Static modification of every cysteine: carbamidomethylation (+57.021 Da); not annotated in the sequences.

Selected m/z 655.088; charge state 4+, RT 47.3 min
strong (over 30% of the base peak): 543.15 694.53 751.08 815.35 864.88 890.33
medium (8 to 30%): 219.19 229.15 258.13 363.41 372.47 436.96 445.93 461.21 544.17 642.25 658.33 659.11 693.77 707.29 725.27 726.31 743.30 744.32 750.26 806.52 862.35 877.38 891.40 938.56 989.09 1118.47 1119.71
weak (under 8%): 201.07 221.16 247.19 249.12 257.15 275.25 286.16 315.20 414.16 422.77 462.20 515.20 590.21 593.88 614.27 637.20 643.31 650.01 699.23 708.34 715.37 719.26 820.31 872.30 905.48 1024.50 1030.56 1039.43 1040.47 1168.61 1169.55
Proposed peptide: REGAEVTFVELAERPTIEEWQK (0.99)
Formula: C116H181N31O38
Monoisotopic mass: 2616.3184 Da
Protein match: Isochorismatase (dhbB, P45743)
Species: Bacillus subtilis
Peak assignments: 257.15 y2-18; 258.13 a2 or y2-17; 286.16 b2; 414.16 b4; 445.93 b8^2; 461.21 y3; 515.20 a5; 543.15 b5; 544.17 b5 M+1; 590.21 y4; 593.88 y9^2; 614.27 a6; 642.25 b6; 643.31 b6 M+1; 658.33 y10^2; 693.77 y11^2; 707.29 b13-18^2; 719.26 y5; 725.27 b7-18; 726.31 b7-18 M+1; 743.30 b7; 744.32 b7 M+1; 750.26 y12^2; 815.35 y13^2 or y6-17; 862.35 a8; 864.88 y14^2; 872.30 b8-18; 890.33 b8; 891.40 b8 M+1; 1030.56 y8; 1118.47 b10; 1168.61 y9-18

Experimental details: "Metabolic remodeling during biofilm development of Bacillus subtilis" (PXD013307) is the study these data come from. Species of origin: Bacillus subtilis subsp. subtilis NCIB 3610 = ATCC 6051 = DSM 10. Sample details: strain: NCIB 3610; material: pellicle biofilm cells; time: 32 h. Protease used: trypsin. MS/MS fragmentation: HCD. Low-resolution MS/MS; allow 0.5 m/z on fragment masses.